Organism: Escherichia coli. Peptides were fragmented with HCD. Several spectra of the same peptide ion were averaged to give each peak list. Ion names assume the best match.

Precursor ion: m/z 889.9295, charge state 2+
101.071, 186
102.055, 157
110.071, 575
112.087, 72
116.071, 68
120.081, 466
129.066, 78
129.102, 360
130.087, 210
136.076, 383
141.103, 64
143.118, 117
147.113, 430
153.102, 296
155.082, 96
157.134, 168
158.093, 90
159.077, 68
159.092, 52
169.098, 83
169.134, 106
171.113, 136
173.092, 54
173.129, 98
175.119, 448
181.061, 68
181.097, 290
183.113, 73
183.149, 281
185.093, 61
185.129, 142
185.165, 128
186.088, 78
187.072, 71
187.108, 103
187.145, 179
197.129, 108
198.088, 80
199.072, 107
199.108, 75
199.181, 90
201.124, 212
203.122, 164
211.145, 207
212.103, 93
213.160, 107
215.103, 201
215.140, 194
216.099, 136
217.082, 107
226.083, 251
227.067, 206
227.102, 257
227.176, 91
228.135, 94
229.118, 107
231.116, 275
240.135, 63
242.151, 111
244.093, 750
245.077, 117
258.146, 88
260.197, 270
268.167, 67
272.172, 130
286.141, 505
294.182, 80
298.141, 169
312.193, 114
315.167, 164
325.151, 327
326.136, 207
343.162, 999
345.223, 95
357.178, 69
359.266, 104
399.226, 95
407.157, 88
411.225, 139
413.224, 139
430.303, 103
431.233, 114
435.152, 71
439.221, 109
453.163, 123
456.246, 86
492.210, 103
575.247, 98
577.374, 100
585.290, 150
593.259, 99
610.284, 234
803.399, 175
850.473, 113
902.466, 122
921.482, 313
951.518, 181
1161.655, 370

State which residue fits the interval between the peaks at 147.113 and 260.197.
The gap equals 113.084 and corresponds to leucine or isoleucine (L/I), which has a residue mass of 113.084.

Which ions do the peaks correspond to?
120.081 [imm. F], 147.113 [y1], 1161.655 [y11], 129.102 [y1-H2O], 260.197 [y2], 130.087 [y1-NH3], 227.067 [b2-H2O], 951.518 [y9], 102.055 [a1], 453.163 [b4-H2O], 245.077 [b2], 850.473 [y8], 217.082 [a2], 359.266 [y3], 430.303 [y4], 577.374 [y5]

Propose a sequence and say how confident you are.
EDEPM(ox)PLTSGEFAVLK
Confidence in the match: firm, 99%